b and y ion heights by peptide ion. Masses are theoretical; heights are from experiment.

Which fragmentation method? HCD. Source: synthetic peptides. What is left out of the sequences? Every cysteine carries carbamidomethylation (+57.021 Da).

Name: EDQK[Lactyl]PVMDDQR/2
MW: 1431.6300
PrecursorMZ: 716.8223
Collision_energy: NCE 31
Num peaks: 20
175.119 59 y1
245.077 1 b2
303.178 33 y2
373.135 14 b3
382.174 1 y6^2+
418.204 5 y3
430.700 2 y7^2+
530.758 4 y8^2+
533.231 4 y4
573.251 9 b4
594.788 1 y9^2+
652.301 1 y10^2+
664.272 8 y5
670.304 1 b5
763.340 4 y6
769.373 1 b6
860.393 100 y7
1060.509 9 y8
1188.568 2 y9
1258.526 1 b10

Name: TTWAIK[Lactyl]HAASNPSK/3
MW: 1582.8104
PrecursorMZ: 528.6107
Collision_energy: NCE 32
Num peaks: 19
147.113 39 y1
203.103 75 b2
234.145 6 y2
331.198 57 y3
406.206 22 y8^2+
506.265 36 y9^2+
526.780 5 b9^2+
532.273 16 y5
562.807 43 y10^2+
598.325 100 y11^2+
603.310 29 y6
674.347 54 y7
691.365 97 y12^2+
719.360 1 b13^2+
741.889 6 y13^2+
811.406 55 y8
1011.522 16 y9
1124.606 8 y10
1195.643 2 y11

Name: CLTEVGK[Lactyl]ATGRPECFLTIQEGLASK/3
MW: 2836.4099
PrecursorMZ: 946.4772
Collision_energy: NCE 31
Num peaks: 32
147.113 4 y1
234.145 6 y2
238.147 1 y5^2+
305.182 6 y3
375.170 1 b3
418.266 1 y4
466.231 1 b8^2+
473.764 1 y9^2+
475.287 6 y5
504.212 1 b4
604.330 6 y6
623.316 1 b11^2+
660.302 3 b6
732.389 4 y7
736.364 1 b13^2+
816.379 1 b14^2+
845.473 3 y8
860.418 1 b7
889.914 1 b15^2+
946.520 100 y9
989.507 1 y18^2+
1059.604 1 y10
1089.525 1 b10
1118.076 3 y20^2+
1206.673 1 y11
1232.131 1 y22^2+
1245.626 4 b11
1302.643 1 b23^2+
1342.678 1 b12
1366.703 1 y12
1471.721 1 b13
1631.752 1 b14

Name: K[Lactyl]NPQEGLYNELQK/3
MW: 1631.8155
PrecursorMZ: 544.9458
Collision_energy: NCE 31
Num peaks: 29
147.113 53 y1
270.642 12 b4^2+
275.171 20 y2
315.166 51 b2
335.164 39 b5^2+
363.674 10 b6^2+
388.255 20 y3
397.706 12 y6^2+
454.248 2 y7^2+
482.759 2 y8^2+
501.748 2 b8^2+
517.298 20 y4
540.278 30 b4
558.770 2 b9^2+
611.309 5 y10^2+
623.291 11 b10^2+
631.341 65 y5
669.320 4 b5
716.857 2 y12^2+
726.342 53 b6
794.404 100 y6
839.426 36 b7
907.488 8 y7
964.510 12 y8
1002.489 5 b8
1093.552 7 y9
1116.532 1 b9
1245.575 1 b10
1358.659 2 b11

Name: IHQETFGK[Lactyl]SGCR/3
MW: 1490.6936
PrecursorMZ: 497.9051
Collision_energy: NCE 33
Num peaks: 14
175.119 41 y1
251.150 100 b2
254.629 4 b4^2+
305.153 8 b5^2+
368.674 22 y6^2+
379.209 66 b3
392.171 24 y3
508.251 50 b4
609.299 62 b5
689.812 7 y11^2+
736.341 82 y6
756.367 29 b6
813.389 34 b7
1013.505 6 b8

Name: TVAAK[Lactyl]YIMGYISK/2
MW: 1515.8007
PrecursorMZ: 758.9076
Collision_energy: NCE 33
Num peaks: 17
147.113 26 y1
201.123 97 b2
234.145 37 y2
272.160 59 b3
343.198 48 b4
347.229 19 y3
510.292 7 y4
543.314 5 b5
567.314 33 y5
587.812 9 y9^2+
698.354 45 y6
706.377 5 b6
811.438 52 y7
974.502 100 y8
1174.618 36 y9
1245.655 26 y10
1316.692 42 y11